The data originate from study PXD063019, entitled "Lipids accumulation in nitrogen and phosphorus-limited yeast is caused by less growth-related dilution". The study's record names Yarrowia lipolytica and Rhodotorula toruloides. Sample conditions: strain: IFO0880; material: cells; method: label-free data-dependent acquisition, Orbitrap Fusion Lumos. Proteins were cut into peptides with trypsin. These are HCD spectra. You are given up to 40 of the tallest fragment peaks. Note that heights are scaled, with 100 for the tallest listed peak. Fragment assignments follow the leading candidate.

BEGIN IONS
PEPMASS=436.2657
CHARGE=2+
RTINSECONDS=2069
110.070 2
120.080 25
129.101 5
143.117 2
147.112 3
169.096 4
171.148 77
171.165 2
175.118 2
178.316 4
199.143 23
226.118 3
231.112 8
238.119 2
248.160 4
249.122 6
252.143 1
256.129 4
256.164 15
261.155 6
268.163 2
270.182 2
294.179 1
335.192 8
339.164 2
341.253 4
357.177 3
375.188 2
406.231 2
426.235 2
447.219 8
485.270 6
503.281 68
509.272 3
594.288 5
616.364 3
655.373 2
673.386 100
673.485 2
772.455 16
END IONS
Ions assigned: 147.112 y1 | 248.160 y2 | 335.192 y3 | 406.231 y4 | 503.281 y5 | 252.143 y5++ | 616.364 y6 | 673.386 y7 | 772.455 y8 | 199.143 b2 | 256.164 b3 | 129.101 y1-H2O | 485.270 y5-H2O | 655.373 y7-H2O | 171.148 a2 | 169.096 int PA | 238.119 int PAS-H2O | 256.129 int PAS | 268.163 int GLP | 270.182 int VGL | 357.177 int PAST
Peptide: VVGLPASTK, very high
PTMs: none
Explained intensity: 80%
Bonds covered: 8 of 8
Order taken from the database: none